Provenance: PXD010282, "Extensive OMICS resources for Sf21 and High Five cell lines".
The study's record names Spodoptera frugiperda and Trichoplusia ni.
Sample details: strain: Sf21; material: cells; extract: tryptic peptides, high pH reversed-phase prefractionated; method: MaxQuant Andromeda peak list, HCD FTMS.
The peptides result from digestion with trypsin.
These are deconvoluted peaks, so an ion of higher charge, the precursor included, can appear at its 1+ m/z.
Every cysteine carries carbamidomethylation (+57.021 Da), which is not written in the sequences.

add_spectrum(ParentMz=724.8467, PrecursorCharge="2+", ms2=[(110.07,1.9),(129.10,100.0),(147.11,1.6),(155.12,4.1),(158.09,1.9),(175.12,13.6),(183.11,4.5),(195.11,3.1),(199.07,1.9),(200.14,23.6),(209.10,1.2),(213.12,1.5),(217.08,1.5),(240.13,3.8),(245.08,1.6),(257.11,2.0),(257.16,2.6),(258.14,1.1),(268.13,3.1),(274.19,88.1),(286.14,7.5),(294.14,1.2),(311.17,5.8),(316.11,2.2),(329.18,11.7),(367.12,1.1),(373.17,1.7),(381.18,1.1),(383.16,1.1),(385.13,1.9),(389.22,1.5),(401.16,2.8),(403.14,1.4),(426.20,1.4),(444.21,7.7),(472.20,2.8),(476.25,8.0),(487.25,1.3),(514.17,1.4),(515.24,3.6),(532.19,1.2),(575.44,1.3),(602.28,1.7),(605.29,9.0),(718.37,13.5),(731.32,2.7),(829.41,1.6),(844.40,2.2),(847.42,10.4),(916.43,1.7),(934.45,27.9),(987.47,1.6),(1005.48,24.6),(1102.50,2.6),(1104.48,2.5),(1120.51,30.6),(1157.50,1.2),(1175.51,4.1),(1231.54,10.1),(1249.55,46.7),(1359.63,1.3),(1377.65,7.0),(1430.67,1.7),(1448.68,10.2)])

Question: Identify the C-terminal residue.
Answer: Arginine (R)

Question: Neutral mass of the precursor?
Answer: 1447.679 Da, calculated as (m/z − 1.00728) × 2.

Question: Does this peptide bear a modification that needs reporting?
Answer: No modifications to list.

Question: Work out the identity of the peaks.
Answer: [(175.12, "y(1)"), (274.19, "y(2)"), (389.22, "y(3)"), (476.25, "y(4)"), (605.29, "y(5)"), (718.37, "y(6)"), (847.42, "y(7)"), (934.45, "y(8)"), (1005.48, "y(9)"), (1120.51, "y(10)"), (1249.55, "y(11)"), (1377.65, "y(12)"), (200.14, "b(2)"), (329.18, "b(3)"), (444.21, "b(4)"), (515.24, "b(5)"), (602.28, "b(6)"), (731.32, "b(7)"), (844.40, "b(8)"), (1175.51, "b(11)"), (158.09, "y(1)-NH3"), (257.16, "y(2)-NH3"), (829.41, "y(7)-H2O"), (916.43, "y(8)-H2O"), (987.47, "y(9)-H2O"), (1102.50, "y(10)-H2O"), (1231.54, "y(11)-H2O"), (1359.63, "y(12)-H2O"), (183.11, "b(2)-NH3"), (311.17, "b(3)-H2O"), (426.20, "b(4)-H2O"), (1157.50, "b(11)-H2O"), (487.25, "a(5)"), (1448.68, "precursor"), (199.07, "SE-H2O internal"), (217.08, "SE internal"), (240.13, "KE-H2O internal"), (245.08, "ED internal"), (258.14, "KE internal"), (316.11, "EDA internal"), (373.17, "KED internal"), (403.14, "EDAS internal")]

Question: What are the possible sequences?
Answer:
- AKEDASEIESDVR, probability 99%

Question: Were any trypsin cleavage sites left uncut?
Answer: The count is 1, after K2.

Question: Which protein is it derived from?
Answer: Structural maintenance of chromosomes protein (SFRICE_007152, A0A2H1V4J8, Spodoptera frugiperda), residues 866 to 878; it is shared, with other genes numbering 1.

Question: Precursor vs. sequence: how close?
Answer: Theory gives m/z 724.8468; the error is then -0.2 ppm.